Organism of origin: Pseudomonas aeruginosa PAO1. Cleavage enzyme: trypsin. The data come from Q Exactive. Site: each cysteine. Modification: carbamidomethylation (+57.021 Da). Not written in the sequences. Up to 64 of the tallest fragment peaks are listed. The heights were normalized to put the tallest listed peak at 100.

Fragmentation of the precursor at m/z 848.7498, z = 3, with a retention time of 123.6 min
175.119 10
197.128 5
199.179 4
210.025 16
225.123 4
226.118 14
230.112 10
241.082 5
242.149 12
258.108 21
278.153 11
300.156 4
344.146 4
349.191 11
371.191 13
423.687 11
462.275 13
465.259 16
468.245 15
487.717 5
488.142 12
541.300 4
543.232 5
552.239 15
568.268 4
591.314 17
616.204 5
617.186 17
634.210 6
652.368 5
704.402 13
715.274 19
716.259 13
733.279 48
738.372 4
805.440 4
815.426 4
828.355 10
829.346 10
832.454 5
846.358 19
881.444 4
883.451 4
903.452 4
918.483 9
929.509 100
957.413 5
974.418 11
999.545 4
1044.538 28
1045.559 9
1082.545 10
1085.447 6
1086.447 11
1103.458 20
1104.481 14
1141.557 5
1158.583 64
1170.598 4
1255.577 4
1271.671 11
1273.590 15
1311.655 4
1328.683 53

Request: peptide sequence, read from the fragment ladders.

Precursor m/z 848.7498, charge 3+, neutral mass 2543.228 Da.

The y ions, taken from the C-terminus, build up from water plus a proton (19.018):
y2 278.153: +259.135 = maybe K + M; order not shown
y3 349.191: +71.038 = A
y4 462.275: +113.084 = L/I
y5 591.314: +129.039 = E
y6 704.402: +113.088 = L/I
y7 832.454: +128.052 = Q
y8 929.509: +97.055 = P
y9 1044.538: +115.029 = D
y10 1158.583: +114.045 = N
y11 1271.671: +113.088 = L/I
y12 1328.683: +57.012 = G
What is left from the last y ion to MH+: 1215.55 = an unread stretch

Beginning at a proton (1.007), read the b ions from the N-terminus:
b2 230.112: +229.105 = maybe Q + T; order not shown
b ion 634.210: +404.098 = an unread stretch
b ion 733.279: +99.069 = V
b ion 846.358: +113.079 = L/I
b ion 974.418: +128.060 = Q
b ion 1103.458: +129.040 = E

From b 1103.458, y 1328.683 and the neutral mass: 113.10 = L/I

What the steps support is <229.105><404.098>VLQELGLNDPQLELA<259.135>; they leave the rest open. Leu and Ile weigh the same, so both are written L.

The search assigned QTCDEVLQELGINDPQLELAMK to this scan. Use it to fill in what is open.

Gap 229.105 -> QT (229.106)
Gap 404.098 -> C(cam)DE (404.100)
Gap 259.135 -> MK (259.135)
Peptide mass: 2543.225 Da (calculated).

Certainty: very strong
Ion assignments: 226.12 = internal-PQ, 230.11 = b2, 242.15 = internal-LQ, 258.11 = internal-QE, 278.15 = y2, 300.16 = internal-ELG, 344.15 = internal-DEV, 349.19 = y3, 371.19 = internal-LQE, 462.28 = y4, 465.26 = y8^2, 468.25 = internal-PQLE, 488.14 = b4-NH3, 591.31 = y5, 616.20 = b5-H2O, 617.19 = b5-NH3, 634.21 = b5, 652.37 = internal-PQLELA, 704.40 = y6, 715.27 = b6-H2O, 716.26 = b6-NH3, 733.28 = b6, 815.43 = y7-NH3, 828.36 = b7-H2O, 829.35 = b7-NH3, 832.45 = y7, 846.36 = b7, 929.51 = y8, 957.41 = b8-NH3, 974.42 = b8, 1044.54 = y9, 1085.45 = b9-H2O, 1086.45 = b9-NH3, 1103.46 = b9, 1141.56 = y10-NH3, 1158.58 = y10, 1255.58 = b11-H2O, 1271.67 = y11, 1273.59 = b11, 1311.66 = y12-NH3, 1328.68 = y12